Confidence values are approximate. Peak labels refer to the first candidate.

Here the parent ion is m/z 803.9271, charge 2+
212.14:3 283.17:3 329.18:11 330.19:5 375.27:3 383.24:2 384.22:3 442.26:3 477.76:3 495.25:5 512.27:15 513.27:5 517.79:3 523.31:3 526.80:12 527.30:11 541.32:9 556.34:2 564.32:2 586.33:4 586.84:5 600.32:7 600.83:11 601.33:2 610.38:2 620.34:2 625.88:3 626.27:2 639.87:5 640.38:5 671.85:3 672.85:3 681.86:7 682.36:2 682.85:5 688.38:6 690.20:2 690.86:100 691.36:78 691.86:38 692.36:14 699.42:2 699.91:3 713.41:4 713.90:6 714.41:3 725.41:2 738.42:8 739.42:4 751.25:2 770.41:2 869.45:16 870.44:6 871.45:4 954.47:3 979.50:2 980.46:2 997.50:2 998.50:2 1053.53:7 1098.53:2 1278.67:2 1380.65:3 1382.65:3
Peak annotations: 329.18 [y2] | 556.34 [y4] | 869.45 [y7] | 1098.53 [y9] | 1380.65 [y12] | 690.86 [y12^2] | 610.38 [b6] | 738.42 [b7] | 1278.67 [b12] | 979.50 [y8-H2O] | 739.42 [b7 13C] | 870.44 [y7 13C]
Sequence: LIPNATQPESKVFY
P(correct): 99%
PTMs: none
Elemental formula: C75H115N17O22
Precursor mass error: -0.4 ppm
Explained intensity: 32%
Bonds covered: 6 of 13
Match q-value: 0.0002
Observed mass: 1605.840 Da
Order taken from the database: P3-A5, P8-S10, K11-V12, F13-Y14

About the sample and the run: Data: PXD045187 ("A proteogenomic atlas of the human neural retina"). Sample: Homo sapiens. Sample details: material: neural retina; clinical group: healthy (no visual impairment). Proteins were digested with chymotrypsin. The measurements were made on timsTOF Pro 2. MS2 resolution: low (0.5 m/z tolerance).